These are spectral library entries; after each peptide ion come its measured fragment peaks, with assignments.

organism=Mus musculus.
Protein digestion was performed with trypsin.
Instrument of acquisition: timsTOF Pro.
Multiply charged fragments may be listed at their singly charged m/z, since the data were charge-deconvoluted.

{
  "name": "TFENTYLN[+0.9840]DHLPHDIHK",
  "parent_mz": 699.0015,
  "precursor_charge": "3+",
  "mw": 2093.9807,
  "peak_list": [[1773.751, 100], [695.310, 50], [891.433, 47], [1846.875, 40, "y15"], [1511.618, 30], [1936.815, 30], [299.136, 29], [1610.692, 27], [523.260, 18], [1209.450, 15], [883.321, 15], [2094.991, 15, "precursor"], [1699.824, 15, "y14-H2O"], [1051.457, 14], [746.396, 13, "y6"], [1717.842, 12, "y14"], [1502.742, 11, "y12"], [2077.962, 11], [638.289, 11], [1351.577, 10], [490.196, 10], [1118.438, 9], [802.906, 9], [2098.872, 8], [689.293, 8], [1828.854, 8, "y15-H2O"], [723.292, 8], [1181.452, 8], [915.941, 7], [327.133, 7], [1215.496, 7], [1214.525, 7], [249.122, 6, "b2"], [1783.859, 6], [1046.392, 6], [360.198, 6], [1755.725, 5], [860.416, 5], [794.381, 5], [855.326, 5], [1046.371, 4], [886.356, 4], [1051.476, 4], [1340.690, 4], [593.195, 4], [720.263, 4], [1101.479, 4], [859.465, 3, "y7"], [692.996, 3, "precursor-H2O(3+)"], [613.808, 3, "y10(2+)"], [1079.422, 3], [604.950, 3], [860.906, 3], [533.724, 3], [793.395, 3, "y13-H2O(2+)"], [858.357, 3], [632.253, 3], [670.349, 3, "y11(2+)"], [1975.800, 3], [512.289, 3, "y4"], [532.239, 3], [666.310, 3, "b11-H2O(2+)"], [2059.982, 3], [665.655, 3]]
}
Conf.: fairly high

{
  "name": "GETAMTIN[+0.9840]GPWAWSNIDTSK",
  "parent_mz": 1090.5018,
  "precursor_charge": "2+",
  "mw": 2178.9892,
  "peak_list": [[2179.997, 100, "precursor"], [2185.046, 97], [686.315, 66, "b7-H2O"], [764.379, 49, "y7"], [951.458, 47], [573.230, 43, "b6-H2O"], [1361.648, 41, "y12"], [1476.663, 36, "y13"], [2161.979, 35], [591.238, 28, "b6"], [950.463, 26, "y8"], [704.326, 26, "b7"], [819.349, 24, "b8"], [858.368, 23, "b9-H2O"], [1021.497, 19, "y9"], [450.216, 19, "y4"], [1305.622, 19], [490.194, 18, "b5"], [537.263, 18], [359.153, 16, "b4"], [414.194, 15], [658.321, 13], [1589.736, 12], [1304.627, 12, "y11"], [563.295, 12, "y5"], [341.147, 11, "b4-H2O"], [876.384, 11, "b9"], [677.343, 11, "y6"], [859.909, 10], [678.329, 10], [1478.686, 10], [670.304, 10], [1589.761, 9, "y14"], [472.183, 9, "b5-H2O"], [1804.809, 9, "y16-NH3"], [1230.541, 8, "b12"], [660.312, 8, "y6-NH3"], [556.276, 8], [555.272, 8], [483.239, 7], [397.168, 7], [461.200, 7], [443.190, 7], [1142.480, 7, "b11-NH3"], [669.306, 7], [989.424, 7], [783.342, 6], [1042.446, 6], [1061.542, 6], [2114.004, 6], [527.213, 6], [597.321, 6], [763.284, 6], [1417.625, 6], [1821.849, 6, "y16"], [801.348, 5, "b8-H2O"], [617.259, 5], [685.304, 5], [1072.493, 5], [1212.547, 5, "b12-H2O"], [445.182, 5], [1027.454, 5], [417.214, 5, "int AMTI"], [515.243, 5]]
}
Conf.: high